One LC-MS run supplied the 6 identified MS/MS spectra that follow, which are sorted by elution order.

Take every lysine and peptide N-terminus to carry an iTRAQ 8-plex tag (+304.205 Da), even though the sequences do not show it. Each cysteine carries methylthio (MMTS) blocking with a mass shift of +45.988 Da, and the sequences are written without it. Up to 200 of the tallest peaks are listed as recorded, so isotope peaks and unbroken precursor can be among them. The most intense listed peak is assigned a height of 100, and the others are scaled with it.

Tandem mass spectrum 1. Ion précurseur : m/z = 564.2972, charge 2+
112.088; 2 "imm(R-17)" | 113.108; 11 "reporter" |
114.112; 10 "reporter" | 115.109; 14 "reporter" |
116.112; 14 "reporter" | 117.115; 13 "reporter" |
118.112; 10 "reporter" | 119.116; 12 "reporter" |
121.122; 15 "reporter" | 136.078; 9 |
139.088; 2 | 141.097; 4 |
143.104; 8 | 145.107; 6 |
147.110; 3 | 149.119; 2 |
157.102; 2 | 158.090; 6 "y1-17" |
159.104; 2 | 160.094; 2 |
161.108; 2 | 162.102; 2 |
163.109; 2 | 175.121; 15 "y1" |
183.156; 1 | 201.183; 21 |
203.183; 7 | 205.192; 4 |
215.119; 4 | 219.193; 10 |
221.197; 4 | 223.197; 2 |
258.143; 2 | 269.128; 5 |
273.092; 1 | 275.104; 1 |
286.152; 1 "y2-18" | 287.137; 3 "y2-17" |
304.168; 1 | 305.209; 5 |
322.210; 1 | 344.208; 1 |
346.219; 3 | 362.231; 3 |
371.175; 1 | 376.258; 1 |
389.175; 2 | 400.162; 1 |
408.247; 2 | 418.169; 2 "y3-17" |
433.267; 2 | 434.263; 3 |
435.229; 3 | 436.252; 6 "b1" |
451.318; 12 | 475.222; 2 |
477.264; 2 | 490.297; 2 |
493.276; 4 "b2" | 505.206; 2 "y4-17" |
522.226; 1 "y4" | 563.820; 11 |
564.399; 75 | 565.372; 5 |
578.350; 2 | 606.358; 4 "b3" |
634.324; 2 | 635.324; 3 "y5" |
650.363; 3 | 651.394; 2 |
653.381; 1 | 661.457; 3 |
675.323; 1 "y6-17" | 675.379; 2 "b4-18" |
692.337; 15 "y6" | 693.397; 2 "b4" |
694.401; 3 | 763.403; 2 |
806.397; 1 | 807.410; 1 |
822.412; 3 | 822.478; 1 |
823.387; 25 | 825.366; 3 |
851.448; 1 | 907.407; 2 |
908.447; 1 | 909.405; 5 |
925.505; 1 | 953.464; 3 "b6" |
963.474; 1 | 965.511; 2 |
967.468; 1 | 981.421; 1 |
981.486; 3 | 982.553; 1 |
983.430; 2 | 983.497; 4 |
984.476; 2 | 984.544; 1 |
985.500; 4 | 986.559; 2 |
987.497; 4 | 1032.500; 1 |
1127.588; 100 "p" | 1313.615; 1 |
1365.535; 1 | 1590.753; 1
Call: MGLSMER (strong, 95%)
Modifications: only the fixed ones | Calculated monoisotopic mass: 1126.5782 Da | Order not fixed by the main ion series: M5-E6

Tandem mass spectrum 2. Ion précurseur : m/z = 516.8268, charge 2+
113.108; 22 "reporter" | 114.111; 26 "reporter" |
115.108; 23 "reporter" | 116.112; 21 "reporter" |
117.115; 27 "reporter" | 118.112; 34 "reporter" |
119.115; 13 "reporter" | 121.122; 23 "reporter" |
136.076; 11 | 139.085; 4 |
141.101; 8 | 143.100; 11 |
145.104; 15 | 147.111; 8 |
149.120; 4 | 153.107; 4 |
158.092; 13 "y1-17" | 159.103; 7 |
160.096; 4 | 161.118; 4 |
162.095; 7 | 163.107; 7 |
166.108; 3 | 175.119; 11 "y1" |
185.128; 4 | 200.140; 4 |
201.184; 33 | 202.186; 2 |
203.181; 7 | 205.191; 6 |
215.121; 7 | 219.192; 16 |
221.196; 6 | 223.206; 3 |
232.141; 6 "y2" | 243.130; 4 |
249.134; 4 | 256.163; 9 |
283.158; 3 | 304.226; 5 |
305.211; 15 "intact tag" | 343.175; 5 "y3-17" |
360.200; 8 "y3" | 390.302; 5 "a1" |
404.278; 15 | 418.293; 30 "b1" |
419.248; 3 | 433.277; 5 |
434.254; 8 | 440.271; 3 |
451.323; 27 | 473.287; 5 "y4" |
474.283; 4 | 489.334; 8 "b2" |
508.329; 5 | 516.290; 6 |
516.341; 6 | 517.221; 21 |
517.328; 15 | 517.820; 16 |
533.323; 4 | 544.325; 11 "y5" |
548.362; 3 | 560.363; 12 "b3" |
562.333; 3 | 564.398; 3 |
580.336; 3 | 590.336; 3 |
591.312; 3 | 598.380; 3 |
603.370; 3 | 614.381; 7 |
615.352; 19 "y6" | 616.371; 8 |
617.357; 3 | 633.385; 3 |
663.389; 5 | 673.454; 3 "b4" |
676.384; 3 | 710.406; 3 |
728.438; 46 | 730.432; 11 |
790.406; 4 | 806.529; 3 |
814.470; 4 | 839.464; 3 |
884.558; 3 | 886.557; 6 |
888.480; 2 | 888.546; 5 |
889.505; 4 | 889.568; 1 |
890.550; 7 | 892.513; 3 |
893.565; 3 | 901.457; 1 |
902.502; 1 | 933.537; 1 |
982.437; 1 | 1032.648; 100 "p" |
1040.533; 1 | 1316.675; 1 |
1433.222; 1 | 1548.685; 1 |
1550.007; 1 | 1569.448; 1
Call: LAALQGR (very strong, 99%)
Modifications: only the fixed ones | Calculated monoisotopic mass: 1031.6394 Da | Order not fixed by the main ion series: none

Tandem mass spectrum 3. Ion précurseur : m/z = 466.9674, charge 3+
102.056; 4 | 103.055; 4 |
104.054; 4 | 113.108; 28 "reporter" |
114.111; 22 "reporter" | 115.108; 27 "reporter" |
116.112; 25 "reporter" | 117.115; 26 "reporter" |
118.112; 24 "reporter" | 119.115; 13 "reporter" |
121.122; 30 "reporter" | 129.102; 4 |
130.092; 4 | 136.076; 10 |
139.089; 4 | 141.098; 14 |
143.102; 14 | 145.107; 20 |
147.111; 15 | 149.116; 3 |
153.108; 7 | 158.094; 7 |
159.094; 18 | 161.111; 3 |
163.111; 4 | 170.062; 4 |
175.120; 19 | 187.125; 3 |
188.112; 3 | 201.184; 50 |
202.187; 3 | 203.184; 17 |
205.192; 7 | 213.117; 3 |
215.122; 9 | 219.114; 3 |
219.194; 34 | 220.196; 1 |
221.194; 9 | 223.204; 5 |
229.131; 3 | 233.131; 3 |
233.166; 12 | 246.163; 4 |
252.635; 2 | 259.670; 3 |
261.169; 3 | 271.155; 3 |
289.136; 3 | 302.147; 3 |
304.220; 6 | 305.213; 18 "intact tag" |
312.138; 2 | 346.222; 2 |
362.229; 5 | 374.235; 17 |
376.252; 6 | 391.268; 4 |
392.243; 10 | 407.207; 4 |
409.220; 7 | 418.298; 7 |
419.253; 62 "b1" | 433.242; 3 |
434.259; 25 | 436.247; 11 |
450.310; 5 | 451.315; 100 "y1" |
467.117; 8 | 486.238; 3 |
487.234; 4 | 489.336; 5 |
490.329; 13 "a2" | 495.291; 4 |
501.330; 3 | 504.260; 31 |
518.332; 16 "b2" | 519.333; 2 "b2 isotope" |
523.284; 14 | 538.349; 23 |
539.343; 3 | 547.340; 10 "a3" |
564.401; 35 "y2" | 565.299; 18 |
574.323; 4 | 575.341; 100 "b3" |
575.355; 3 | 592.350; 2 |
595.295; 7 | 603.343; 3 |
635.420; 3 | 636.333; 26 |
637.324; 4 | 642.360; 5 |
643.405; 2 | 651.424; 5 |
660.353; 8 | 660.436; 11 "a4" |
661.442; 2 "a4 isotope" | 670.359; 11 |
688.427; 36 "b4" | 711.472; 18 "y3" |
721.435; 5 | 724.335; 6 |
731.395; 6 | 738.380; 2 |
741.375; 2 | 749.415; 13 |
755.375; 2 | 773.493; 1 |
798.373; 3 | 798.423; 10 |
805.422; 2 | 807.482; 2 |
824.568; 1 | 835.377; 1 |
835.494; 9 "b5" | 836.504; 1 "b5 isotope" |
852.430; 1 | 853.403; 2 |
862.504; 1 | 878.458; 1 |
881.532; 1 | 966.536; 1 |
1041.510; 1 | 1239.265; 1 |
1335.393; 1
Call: NVGIFLK (very strong, 99%)
Modifications: only the fixed ones | Calculated monoisotopic mass: 1397.8856 Da | Order not fixed by the main ion series: none

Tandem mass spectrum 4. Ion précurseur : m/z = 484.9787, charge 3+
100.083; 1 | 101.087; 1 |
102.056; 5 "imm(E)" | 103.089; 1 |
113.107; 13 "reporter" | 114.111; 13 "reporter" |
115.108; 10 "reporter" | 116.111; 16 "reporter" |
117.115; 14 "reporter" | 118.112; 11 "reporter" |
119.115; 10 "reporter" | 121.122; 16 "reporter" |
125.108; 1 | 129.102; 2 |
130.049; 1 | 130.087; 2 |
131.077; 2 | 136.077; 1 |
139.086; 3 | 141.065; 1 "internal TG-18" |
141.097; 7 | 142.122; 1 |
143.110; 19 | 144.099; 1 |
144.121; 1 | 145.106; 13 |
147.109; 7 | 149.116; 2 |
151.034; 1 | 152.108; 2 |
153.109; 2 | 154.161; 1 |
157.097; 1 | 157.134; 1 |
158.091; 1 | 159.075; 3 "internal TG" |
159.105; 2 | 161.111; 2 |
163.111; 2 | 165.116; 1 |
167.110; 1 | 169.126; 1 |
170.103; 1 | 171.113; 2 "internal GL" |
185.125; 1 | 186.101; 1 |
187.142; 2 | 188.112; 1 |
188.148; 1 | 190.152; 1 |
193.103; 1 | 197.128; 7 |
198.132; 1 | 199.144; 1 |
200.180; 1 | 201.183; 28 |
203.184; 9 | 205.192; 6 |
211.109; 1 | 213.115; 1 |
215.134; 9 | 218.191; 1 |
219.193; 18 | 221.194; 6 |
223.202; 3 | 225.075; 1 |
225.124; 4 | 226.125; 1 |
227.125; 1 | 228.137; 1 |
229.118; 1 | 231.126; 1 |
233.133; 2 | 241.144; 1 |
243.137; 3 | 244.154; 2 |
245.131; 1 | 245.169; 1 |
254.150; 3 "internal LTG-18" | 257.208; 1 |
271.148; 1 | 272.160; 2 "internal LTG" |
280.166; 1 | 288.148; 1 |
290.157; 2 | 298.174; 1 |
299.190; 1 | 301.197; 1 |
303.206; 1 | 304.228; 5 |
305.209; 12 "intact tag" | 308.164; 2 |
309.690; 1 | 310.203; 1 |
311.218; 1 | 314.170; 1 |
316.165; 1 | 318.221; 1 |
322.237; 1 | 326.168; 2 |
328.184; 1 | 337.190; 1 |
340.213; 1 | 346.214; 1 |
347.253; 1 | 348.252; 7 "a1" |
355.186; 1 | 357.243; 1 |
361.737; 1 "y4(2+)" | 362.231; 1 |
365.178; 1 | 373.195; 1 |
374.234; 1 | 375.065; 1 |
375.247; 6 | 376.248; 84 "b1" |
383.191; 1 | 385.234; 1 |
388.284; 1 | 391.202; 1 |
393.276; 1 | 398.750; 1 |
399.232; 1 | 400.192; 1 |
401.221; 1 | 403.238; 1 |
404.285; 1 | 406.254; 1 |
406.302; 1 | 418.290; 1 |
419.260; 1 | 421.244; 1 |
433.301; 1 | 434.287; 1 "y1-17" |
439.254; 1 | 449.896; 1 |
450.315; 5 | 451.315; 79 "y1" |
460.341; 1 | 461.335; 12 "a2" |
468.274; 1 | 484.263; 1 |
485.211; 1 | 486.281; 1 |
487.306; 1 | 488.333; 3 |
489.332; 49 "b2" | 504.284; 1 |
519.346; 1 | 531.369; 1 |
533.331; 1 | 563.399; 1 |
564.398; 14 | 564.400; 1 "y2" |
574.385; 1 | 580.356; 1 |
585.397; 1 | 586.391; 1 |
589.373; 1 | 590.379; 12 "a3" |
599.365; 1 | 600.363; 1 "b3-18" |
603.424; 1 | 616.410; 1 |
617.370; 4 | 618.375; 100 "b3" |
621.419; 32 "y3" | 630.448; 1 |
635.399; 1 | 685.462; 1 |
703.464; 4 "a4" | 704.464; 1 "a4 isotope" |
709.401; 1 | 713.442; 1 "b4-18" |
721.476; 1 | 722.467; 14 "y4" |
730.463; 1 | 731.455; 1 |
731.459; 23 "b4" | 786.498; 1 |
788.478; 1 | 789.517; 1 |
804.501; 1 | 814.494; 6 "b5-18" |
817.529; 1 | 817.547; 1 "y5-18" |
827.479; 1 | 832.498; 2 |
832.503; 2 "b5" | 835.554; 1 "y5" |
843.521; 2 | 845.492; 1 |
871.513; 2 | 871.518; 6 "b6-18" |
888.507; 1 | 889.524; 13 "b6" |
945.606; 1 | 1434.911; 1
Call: ALELTGLK (very strong, 99%)
Modifications: only the fixed ones | Calculated monoisotopic mass: 1451.9173 Da | Order not fixed by the main ion series: none

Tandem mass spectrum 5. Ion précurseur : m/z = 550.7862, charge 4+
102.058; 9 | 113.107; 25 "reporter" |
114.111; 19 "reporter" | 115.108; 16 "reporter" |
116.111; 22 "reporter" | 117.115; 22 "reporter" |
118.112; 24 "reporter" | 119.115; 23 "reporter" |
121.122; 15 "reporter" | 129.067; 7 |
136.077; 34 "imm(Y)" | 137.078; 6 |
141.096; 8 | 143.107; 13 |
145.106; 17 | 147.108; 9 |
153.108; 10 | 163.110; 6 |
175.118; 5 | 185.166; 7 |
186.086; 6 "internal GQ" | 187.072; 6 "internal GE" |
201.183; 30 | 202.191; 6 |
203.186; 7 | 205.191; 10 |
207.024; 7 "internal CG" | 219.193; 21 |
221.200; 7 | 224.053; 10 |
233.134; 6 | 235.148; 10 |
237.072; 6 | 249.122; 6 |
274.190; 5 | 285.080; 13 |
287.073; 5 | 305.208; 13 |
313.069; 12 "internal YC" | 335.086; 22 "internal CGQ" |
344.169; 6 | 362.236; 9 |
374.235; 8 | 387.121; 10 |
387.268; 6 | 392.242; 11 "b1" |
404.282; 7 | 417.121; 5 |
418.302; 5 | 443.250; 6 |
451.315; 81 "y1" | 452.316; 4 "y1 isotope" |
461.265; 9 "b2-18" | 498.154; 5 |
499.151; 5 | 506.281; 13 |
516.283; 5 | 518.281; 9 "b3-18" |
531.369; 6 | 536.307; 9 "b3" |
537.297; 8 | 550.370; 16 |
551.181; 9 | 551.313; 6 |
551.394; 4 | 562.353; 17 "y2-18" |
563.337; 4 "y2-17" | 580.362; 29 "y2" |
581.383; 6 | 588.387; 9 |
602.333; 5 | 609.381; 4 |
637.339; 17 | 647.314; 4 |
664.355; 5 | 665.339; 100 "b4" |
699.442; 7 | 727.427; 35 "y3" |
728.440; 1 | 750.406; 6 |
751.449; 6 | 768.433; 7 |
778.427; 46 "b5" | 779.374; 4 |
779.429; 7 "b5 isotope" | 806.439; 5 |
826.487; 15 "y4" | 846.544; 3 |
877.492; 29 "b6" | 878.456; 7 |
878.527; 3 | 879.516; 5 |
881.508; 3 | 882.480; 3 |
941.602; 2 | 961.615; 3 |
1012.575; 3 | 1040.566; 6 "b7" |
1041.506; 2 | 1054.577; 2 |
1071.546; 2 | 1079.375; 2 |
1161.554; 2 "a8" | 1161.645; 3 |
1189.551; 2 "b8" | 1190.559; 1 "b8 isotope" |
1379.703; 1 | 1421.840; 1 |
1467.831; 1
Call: SSGEIVYCGQVFEK (very strong, 99%)
Modifications: only the fixed ones | Calculated monoisotopic mass: 2199.1165 Da | Order not fixed by the main ion series: S2-G3, G9-Q10

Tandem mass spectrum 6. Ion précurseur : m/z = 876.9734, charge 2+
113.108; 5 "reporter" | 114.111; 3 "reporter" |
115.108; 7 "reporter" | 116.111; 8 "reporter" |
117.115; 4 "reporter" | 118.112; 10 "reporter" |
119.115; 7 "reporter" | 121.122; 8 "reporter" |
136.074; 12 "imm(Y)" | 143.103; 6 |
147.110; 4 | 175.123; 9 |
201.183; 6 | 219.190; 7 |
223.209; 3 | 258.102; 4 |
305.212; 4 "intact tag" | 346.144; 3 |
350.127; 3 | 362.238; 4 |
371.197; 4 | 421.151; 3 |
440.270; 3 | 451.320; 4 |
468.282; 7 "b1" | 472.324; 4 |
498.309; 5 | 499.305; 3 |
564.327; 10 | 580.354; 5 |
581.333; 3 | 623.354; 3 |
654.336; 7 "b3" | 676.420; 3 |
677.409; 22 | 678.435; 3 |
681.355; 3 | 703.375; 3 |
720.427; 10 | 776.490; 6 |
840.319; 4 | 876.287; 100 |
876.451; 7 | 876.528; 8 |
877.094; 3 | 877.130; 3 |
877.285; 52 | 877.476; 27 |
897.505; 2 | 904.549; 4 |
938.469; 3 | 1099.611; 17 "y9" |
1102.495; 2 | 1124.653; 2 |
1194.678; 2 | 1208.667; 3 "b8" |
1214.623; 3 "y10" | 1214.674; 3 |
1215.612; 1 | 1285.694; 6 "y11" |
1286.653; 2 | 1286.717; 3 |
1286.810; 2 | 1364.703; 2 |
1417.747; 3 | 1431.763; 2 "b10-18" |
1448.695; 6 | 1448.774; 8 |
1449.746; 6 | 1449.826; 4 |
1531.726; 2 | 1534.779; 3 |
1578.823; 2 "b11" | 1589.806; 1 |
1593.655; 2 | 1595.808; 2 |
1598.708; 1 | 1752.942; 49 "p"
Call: YADALQEIIQER (strong, 90%)
Modifications: only the fixed ones | Calculated monoisotopic mass: 1751.9361 Da | Order not fixed by the main ion series: A4-I8, I9-E11

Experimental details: The sample is from Homo sapiens. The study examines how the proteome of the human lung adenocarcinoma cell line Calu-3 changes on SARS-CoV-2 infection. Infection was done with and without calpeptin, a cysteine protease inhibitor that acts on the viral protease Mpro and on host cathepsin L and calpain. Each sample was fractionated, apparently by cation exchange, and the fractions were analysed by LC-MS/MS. Conditions of this sample: strain: Calu-3; material: cells. The digest was prepared with trypsin. Which instrument? TripleTOF 5600.